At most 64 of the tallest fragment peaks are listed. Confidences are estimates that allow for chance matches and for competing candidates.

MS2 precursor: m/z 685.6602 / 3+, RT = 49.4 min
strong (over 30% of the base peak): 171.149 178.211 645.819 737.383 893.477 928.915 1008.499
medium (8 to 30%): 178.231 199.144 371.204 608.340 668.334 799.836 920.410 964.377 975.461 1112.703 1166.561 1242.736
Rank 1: VVK[GG]QC[Carbamidomethyl]C[Carbamidomethyl]GTDGVEANYIK
ID confidence: 90%
Mods: a diglycine remnant of ubiquitin on K3, carbamidomethylation on C5 and carbamidomethylation on C6
Precursor mass error: +1.3 ppm
Bonds covered: 6 of 16
Source protein: Splicing factor 3B subunit 1 (SF3B1, O75533)
Protein positions: 791-807
Protein's organism: Homo sapiens
Observed mass: 2053.959 Da
Order not fixed by the main ion series: K3-C6, G7-T8, G10-V11, A13-K17
Assigned peaks: 608.340 (y5), 737.383 (y6), 893.477 (y8), 1008.499 (y9), 1166.561 (y11), 928.915 (y15 2+), 199.144 (b2), 920.410 (y15-NH3 2+), 171.149 (a2), 371.204 (internal K[GG]Q)

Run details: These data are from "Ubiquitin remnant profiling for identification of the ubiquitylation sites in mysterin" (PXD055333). Species of origin: Homo sapiens. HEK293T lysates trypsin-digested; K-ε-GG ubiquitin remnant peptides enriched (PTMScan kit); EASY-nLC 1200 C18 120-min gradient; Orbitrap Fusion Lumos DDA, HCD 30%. Peptides were generated by digestion with trypsin. Acquisition: HCD on Orbitrap Fusion Lumos.